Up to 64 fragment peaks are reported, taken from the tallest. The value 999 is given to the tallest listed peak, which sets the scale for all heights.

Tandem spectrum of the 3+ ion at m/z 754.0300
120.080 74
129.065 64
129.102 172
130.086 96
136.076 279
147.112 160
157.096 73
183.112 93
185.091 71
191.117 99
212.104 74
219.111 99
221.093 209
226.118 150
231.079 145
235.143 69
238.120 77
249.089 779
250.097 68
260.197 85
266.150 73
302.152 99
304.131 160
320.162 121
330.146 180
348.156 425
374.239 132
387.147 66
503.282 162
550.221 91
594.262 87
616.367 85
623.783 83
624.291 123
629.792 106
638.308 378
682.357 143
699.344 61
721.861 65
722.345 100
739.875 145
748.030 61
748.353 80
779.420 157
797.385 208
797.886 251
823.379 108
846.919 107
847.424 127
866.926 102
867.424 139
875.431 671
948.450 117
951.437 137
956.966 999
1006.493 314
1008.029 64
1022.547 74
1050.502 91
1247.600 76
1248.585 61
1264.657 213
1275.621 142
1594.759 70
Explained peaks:
m/z 147.11: y(1) +K
m/z 260.20: y(2) +L
m/z 374.24: y(3) +N
m/z 503.28: y(4) +E
m/z 616.37: y(5) +I
m/z 779.42: y(6) +Y
m/z 1022.55: y(8) +DK
m/z 1264.66: y(10) +NQ
m/z 682.36: y(11)^2+ +V
m/z 739.88: y(12)^2+ +D
m/z 797.39: y(13)^2+ +D
m/z 846.92: y(14)^2+ +V
m/z 875.43: y(15)^2+ +G
m/z 956.97: y(16)^2+ +Y
m/z 638.31: y(16)^3+
m/z 1006.49: y(17)^2+ +V
m/z 249.09: b(2) +M[Oxidation]T
m/z 348.16: b(3) +V
m/z 129.10: y(1)-18
m/z 130.09: y(1)-17
m/z 1247.60: y(10)-17
m/z 866.93: y(15)-17^2+
m/z 948.45: y(16)-17^2+
m/z 185.09: b(2)-64
m/z 231.08: b(2)-18
m/z 330.15: b(3)-18
m/z 550.22: b(5)-18
m/z 221.09: a(2)
m/z 320.16: a(3)
m/z 748.03: prec-18^3+
m/z 748.35: prec-17^3+
m/z 157.10: internal GV
m/z 387.15: internal GVDD
m/z 136.08: immonium Y
m/z 797.89: y(13)^2+ M+1
m/z 847.42: y(14)^2+ M+1
m/z 867.42: y(15)-17^2+ M+1
Peptide call: M[Oxidation]TVYGVDDVNQDKYIENLK (almost certain)
Elemental formula: C98H154N24O35S | Mass error: -2.1 ppm | Matched intensity: 76% | Cleavages seen: 15 of 18 | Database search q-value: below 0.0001 | Protein: Probable replication factor A 73 kDa subunit (rpa-1, Q19537) | Position in protein: 625-643 | Organism: Caenorhabditis elegans

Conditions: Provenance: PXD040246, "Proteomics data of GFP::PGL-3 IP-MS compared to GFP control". The sample is from Caenorhabditis elegans. Proteolysis: trypsin. Instrument used: Orbitrap Exploris 480. Fragmentation used: HCD.